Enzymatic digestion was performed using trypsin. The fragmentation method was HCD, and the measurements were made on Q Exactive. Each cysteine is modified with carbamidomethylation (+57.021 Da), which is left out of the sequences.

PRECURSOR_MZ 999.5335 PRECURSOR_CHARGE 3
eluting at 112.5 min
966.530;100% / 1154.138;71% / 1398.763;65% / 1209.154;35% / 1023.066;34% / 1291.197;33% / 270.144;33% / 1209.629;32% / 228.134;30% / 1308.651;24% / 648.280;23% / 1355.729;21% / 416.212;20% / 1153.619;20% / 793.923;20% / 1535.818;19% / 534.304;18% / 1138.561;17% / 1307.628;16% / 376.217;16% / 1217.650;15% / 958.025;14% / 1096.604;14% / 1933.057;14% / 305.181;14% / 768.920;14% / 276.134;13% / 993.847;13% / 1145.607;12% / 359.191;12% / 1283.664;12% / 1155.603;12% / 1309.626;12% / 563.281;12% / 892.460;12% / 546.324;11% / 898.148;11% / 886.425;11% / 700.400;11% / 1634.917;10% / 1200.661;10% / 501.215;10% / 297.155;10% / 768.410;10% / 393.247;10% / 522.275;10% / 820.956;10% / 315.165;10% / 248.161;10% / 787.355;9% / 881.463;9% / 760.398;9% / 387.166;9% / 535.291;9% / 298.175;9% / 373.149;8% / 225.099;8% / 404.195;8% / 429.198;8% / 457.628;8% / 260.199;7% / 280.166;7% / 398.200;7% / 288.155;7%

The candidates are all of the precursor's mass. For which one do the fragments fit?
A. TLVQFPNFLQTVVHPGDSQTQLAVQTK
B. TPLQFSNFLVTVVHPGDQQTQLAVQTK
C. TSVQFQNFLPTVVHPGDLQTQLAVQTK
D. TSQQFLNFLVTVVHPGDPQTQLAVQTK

C
Counting the matched b and y ions gives 3 for A, 3 for B, 16 for C and 4 for D.

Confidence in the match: 99%
Peak assignments: [(228.134, "VQ internal"), (248.161, "y2"), (270.144, "b3-H2O"), (276.134, "QF internal"), (280.166, "PTV-H2O internal"), (288.155, "b3"), (297.155, "SVQ-H2O internal"), (298.175, "PTV internal"), (315.165, "SVQ internal"), (359.191, "y3-NH3"), (376.217, "y3"), (398.200, "b4-H2O"), (404.195, "QFQ internal"), (416.212, "b4"), (534.304, "PTVVH internal"), (535.291, "a5"), (546.324, "y5"), (563.281, "b5"), (768.410, "y14 2+"), (958.025, "y18-NH3 2+"), (966.530, "y18 2+"), (993.847, "parent-NH3 3+"), (1023.066, "y19 2+"), (1096.604, "y20 2+"), (1153.619, "y21 2+"), (1209.154, "y22-NH3 2+"), (1217.650, "y22 2+"), (1291.197, "y23 2+"), (1398.763, "y13"), (1535.818, "y14"), (1634.917, "y15")]